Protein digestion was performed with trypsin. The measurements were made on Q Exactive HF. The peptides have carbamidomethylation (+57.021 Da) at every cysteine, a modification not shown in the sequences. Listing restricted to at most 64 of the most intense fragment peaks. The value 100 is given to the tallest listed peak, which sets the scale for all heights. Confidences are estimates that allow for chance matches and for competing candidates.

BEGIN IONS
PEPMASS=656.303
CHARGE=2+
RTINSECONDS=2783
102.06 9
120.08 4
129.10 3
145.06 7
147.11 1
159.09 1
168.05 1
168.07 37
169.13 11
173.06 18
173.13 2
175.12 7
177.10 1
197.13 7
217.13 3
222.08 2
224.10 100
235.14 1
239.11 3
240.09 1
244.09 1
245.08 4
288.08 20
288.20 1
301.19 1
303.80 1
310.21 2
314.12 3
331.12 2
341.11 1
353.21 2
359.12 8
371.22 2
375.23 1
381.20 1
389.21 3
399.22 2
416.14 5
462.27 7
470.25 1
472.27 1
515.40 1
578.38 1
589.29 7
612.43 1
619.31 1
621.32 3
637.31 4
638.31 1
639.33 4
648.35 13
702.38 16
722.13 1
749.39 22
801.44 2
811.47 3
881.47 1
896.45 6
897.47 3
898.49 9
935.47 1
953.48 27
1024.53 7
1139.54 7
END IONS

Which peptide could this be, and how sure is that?
(carb)-EDAGFTWSSLR (probable, 90%)

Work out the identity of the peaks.
- Imm-E, 102.06
- Imm-F, 120.08
- a1, 145.06
- Imm-W, 159.09
- b1, 173.06
- y1, 175.12
- DAG internal, 244.09
- b2, 288.08
- y2, 288.20
- a3, 331.12
- b3-H2O, 341.11
- b3, 359.12
- y3, 375.23
- b4, 416.14
- y4, 462.27
- y5, 648.35
- y6, 749.39
- y7, 896.45
- y8-H2O, 935.47
- y8, 953.48
- y9, 1024.53
- y10, 1139.54

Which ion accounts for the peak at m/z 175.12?
The signal at m/z 175.12 is annotated y1: the last residue (R), charge 1+.

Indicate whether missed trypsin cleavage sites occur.
No missed sites.